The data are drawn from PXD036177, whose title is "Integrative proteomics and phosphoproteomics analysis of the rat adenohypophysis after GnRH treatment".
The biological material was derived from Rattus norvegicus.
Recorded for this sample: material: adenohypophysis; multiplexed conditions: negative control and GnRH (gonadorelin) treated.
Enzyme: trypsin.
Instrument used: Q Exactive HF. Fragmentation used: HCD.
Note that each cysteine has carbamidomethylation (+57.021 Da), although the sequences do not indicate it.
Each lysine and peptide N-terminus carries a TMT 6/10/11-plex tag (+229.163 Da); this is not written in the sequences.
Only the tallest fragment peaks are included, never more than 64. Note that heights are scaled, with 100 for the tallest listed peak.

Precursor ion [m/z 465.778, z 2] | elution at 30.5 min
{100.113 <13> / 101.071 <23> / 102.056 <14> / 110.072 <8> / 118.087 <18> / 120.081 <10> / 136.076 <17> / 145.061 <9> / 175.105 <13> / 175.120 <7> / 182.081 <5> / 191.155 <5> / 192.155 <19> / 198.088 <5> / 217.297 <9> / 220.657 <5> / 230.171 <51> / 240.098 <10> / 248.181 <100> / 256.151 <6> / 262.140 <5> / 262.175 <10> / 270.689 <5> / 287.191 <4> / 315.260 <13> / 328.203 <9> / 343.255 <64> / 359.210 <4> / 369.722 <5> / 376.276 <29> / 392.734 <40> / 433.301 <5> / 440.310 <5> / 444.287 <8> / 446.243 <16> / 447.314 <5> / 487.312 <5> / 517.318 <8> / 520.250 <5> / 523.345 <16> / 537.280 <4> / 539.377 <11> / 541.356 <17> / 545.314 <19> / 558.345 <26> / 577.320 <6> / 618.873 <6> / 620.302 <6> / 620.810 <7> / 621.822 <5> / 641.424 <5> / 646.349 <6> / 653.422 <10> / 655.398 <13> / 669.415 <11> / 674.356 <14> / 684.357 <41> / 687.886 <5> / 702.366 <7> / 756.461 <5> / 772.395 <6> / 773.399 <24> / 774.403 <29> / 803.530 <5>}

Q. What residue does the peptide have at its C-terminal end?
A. The residue is valine (V).

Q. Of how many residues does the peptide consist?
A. A total of 7 residues.

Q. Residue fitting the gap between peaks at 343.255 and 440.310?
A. Between the peaks lies a gap of 97.055, matching proline (P), for which the residue mass is 97.053.

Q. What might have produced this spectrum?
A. IPTQSGV
Confidence in the match: 0.98
Other contenders: none found

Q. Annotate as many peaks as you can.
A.
101.071 → Q immonium
118.087 → y1+
230.171 → cleaved tag
262.140 → y3+
315.260 → a1+
343.255 → b1+
440.310 → b2+
523.345 → b3-H2O+
541.356 → b3+
641.424 → a4+
669.415 → b4+

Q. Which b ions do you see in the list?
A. b1, b2, b3 and b4.

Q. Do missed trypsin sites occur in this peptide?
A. Missed sites: 0.

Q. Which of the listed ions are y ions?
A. y1 and y3.